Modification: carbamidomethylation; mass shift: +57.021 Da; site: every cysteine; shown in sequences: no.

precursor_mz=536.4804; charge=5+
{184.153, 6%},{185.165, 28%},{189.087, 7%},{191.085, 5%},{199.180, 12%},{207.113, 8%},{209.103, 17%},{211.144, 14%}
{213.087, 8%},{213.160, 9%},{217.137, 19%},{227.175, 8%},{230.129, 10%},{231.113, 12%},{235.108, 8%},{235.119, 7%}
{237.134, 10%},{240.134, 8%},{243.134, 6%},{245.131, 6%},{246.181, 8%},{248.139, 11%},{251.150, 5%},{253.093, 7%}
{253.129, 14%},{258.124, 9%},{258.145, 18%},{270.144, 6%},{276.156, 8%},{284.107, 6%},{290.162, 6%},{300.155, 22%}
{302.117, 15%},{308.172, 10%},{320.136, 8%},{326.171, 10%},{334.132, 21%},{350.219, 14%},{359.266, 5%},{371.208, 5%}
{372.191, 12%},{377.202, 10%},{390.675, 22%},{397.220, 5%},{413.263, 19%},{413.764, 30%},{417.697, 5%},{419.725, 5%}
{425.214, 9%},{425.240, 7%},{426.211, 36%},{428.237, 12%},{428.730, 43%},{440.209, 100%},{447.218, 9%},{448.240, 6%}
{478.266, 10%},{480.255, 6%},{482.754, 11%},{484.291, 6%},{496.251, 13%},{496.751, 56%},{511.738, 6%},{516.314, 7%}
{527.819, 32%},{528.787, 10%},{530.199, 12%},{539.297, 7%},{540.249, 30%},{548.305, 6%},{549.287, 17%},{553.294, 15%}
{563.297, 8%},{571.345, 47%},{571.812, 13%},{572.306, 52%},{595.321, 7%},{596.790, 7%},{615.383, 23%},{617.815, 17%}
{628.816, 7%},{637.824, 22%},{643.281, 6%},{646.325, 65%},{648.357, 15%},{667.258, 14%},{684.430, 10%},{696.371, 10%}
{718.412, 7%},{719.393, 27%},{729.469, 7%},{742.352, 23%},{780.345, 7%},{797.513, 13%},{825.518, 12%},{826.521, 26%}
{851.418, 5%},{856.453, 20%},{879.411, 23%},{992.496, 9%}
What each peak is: 276.156 = y2 +Q(deam)K, 377.202 = y3 +T, 448.240 = y4 +A, 549.287 = y5 +T, 648.357 = y6 +V, 719.393 = y7 +A, 856.453 = y8 +H, 428.730 = y8^2+, 478.266 = y9^2+ +V, 528.787 = y10^2+ +T, 572.306 = y11^2+ +S, 637.824 = y12^2+ +M, 213.160 = b2 +VI, 350.219 = b3 +H, 742.352 = b6 +DNY, 879.411 = b7 +H, 440.209 = b7^2+, 992.496 = b8 +I, 496.751 = b8^2+, 553.294 = b9^2+ +I, 617.815 = b10^2+ +E, 646.325 = b11^2+ +G, 258.145 = y2-18, 419.725 = y8-18^2+, 563.297 = y11-18^2+, 628.816 = y12-18^2+, 185.165 = a2, 851.418 = a7, 189.087 = internal-ST, 199.180 = internal-II-28, 209.103 = internal-HA, 217.137 = internal-LM-28, 227.175 = internal-II, 237.134 = internal-VH, 243.134 = internal-IE, 245.131 = internal-LM, 251.150 = internal-IH, 253.093 = internal-HD, 300.155 = internal-IEG, 308.172 = internal-VHA, 425.214 = internal-STVH, 530.199 = internal-HDNY
Suggested sequence: VIHDNYHIIEGLMSTVHAVTATQ(deam)K
P(correct): 99%
Mods: deamidation on Q23; Monoisotopic mass: 2677.3534 Da; Mass error: +4.6 ppm; Explained intensity: 53%; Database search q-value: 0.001; Precursor neutral mass: 2677.366 Da; Stretches of unproven order: V1-I2, D4-Y6, Q23-K24

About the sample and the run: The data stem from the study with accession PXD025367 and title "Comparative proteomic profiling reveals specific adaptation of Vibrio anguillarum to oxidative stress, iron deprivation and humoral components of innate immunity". The proteins underwent trypsin digestion. The instrument in this experiment was Q Exactive; ions were fragmented by HCD.